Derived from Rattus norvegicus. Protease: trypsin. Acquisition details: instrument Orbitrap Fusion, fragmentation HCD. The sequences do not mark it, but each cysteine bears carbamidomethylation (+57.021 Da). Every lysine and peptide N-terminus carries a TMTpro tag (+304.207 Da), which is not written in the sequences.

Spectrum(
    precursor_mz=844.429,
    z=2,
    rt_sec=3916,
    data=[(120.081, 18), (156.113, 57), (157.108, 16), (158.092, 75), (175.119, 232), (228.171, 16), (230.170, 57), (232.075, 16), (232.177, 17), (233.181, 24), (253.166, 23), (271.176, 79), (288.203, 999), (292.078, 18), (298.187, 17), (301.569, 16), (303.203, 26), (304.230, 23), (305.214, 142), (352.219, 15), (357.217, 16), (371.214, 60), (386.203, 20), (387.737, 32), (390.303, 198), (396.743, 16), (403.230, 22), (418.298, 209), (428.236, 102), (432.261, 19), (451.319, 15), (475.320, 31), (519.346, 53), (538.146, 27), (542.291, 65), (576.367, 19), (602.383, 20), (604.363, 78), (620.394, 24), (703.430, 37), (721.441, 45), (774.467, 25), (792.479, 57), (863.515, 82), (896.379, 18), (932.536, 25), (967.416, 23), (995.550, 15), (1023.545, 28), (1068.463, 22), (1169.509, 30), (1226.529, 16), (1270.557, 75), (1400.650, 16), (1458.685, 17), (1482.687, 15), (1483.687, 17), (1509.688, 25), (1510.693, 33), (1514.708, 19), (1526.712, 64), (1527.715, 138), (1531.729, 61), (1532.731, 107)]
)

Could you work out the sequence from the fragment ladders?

The precursor sits at m/z 844.429 with charge 2+, so the neutral mass is 1686.843 Da.

y series, reading in from the C-terminus, initial value water plus a proton (19.018):
y1 175.119: +156.101 = R
y2 288.203: +113.084 = L/I
y3 403.230: +115.027 = D
y(n) 896.379: +493.149 = an open gap
y(n) 967.416: +71.037 = A
y(n) 1068.463: +101.047 = T
y(n) 1169.509: +101.046 = T
y(n) 1270.557: +101.048 = T
Subtracting the last y ion from MH+: 417.29 = L/I with the terminal +304.21

Start at 1.007 (a proton) and follow the b series from the N-terminus:
b1 418.298: +417.291 = L/I with the terminal +304.21
b2 519.346: +101.048 = T
b3 620.394: +101.048 = T
b4 721.441: +101.047 = T
b5 792.479: +71.038 = A
b6 863.515: +71.036 = A
b7 1023.545: +160.030 = C(+57.02)
b(n) 1400.650: +377.105 = an open gap
Subtract the last b ion from the whole peptide (MH+, less water): 269.19 = a gap that could be L/I + R

The complement of y 403.230 lies 262.08 from b 1023.545: a gap that could be D + F, or M + M

Sequence with mass gaps: LTTTAAC<gap 262.08>DLR. L = Leu or Ile.

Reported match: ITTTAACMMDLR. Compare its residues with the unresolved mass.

- MM: calculated 262.081, observed 262.08
Calculated mass 1686.843 Da; observed 1686.843 Da.

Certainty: firm, 99%
Explained peaks:
y1 +R	175.119
y2 +L	288.203
y3 +D	403.230
y7	896.379
y8 +A	967.416
y9 +T	1068.463
y10 +T	1169.509
y11 +T	1270.557
b1 +I	418.298
b2 +T	519.346
b3 +T	620.394
b4 +T	721.441
b5 +A	792.479
b6 +A	863.515
b7 +C	1023.545
b10 +MMD	1400.650
y1-H2O	157.108
y1-NH3	158.092
y2-NH3	271.176
y3-NH3	386.203
b3-H2O	602.383
b4-H2O	703.430
b5-H2O	774.467
a1	390.303
a7	995.550
int AC	232.075
int CM	292.078
int CMMD	538.146
cleaved tag	305.214